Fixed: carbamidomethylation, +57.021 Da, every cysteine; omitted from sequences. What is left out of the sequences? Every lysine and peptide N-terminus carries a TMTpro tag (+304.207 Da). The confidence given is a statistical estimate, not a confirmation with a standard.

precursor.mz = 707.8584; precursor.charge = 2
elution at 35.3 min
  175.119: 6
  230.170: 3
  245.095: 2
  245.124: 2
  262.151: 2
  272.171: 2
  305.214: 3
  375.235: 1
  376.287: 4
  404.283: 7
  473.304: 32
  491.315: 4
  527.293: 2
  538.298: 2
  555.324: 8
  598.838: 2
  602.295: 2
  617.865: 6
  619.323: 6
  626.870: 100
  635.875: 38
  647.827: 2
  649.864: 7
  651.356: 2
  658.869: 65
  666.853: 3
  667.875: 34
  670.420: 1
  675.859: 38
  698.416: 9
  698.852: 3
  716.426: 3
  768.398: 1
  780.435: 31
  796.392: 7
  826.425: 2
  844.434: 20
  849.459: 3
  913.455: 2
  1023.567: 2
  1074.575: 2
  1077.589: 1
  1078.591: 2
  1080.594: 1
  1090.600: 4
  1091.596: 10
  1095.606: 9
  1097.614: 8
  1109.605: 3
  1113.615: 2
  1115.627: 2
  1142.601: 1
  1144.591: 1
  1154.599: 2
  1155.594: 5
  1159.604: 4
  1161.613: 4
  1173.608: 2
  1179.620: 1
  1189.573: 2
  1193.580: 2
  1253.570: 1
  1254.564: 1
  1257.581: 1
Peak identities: 175.119 [y1], 245.124 [y2-NH3], 262.151 [y2], 305.214 [cleaved tag], 375.235 [y3], 376.287 [a1], 404.283 [b1], 473.304 [b2-H3PO4], 555.324 [y5-CH4SO], 602.295 [y5-NH3], 619.323 [y5], 658.869 [precursor-H3PO4 2+], 675.859 [precursor-CH4SO 2+], 698.416 [b4-H3PO4], 698.852 [precursor-H2O 2+], 768.398 [a4], 780.435 [y7-CH4SO], 796.392 [b4], 826.425 [y7-H2O], 844.434 [y7], 913.455 [y8-H3PO4]
Peptide: VS[Phospho]PQPM[Oxidation]ISR
Estimated confidence: confident
Next best: none close
Mods: phosphorylation on S2 and oxidation on M6 | Elemental formula: C51[13C]7H101N14[15N]2O20PS | Theoretical neutral mass: 1413.7012 Da | Matched intensity: 46% | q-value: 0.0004 | Protein match: SLAIN motif-containing protein 2 (SLAIN2, Q9P270) | Protein positions: 376-384 | Species: Homo sapiens | Order not shown by the fragments: P3-Q4, P5-M6

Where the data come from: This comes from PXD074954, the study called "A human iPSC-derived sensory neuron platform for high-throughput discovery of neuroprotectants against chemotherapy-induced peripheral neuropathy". Sample from Homo sapiens. The study builds a human iPSC-derived sensory neuron model of paclitaxel-induced axon degeneration and screens kinase inhibitors for neuroprotection, identifying STE20 kinases (MAP4K4, MINK1, TNIK) as targets. This dataset holds the 24 high-pH reversed-phase fractions of one TMTpro 18plex phosphoproteome multiplex, in which the compared conditions are mixed within each run. The sample: run type: fraction series; extract: Fe-NTA phosphopeptide enrichment; fraction: 21. The digestion used trypsin. Fragmentation was carried out by HCD, with Orbitrap Ascend as the instrument.